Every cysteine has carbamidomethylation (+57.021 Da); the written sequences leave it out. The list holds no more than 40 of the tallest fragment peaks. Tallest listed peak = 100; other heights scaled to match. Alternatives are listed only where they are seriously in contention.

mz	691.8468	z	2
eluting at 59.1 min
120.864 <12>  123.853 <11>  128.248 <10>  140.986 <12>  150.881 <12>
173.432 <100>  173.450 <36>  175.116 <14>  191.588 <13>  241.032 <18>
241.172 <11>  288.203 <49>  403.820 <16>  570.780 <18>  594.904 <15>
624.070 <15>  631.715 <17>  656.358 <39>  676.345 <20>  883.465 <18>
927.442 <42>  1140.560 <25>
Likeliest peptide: IENVNHLCDLR
Est. probability: 99%
Modifications: only the fixed ones
Chemical formula: C57H95N19O19S
Matched intensity: 32%
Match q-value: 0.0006
Organism: Mus musculus
Measured neutral mass: 1381.679 Da
Peaks accounted for:
* 175.116 = y1 +R
* 288.203 = y2 +L
* 676.345 = y5 +LCD
* 927.442 = y7 +NH
* 1140.560 = y9 +NV
* 570.780 = y9++

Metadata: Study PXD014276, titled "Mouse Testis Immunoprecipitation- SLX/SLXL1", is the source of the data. The sample is from Mus musculus. Immunoprecipitation of SLX/SLXL1 from mouse testis lysate followed by mass spectrometry. Testes from wild type, Slx knockout, Slxl1 knockout and double knockout males were compared to identify interacting proteins. Testis lysate IP with SLX/SLXL1 antibody on protein A Dynabeads, on-bead trypsin digestion, C18 desalting, nano LC (C18 50 cm, 180 min gradient), Orbitrap Fusion, data-dependent CID. Conditions of this sample: material: testis lysate; treatment: SLX/SLXL1 antibody immunoprecipitation. The peptides come from proteins digested with trypsin. How were the ions fragmented? By HCD.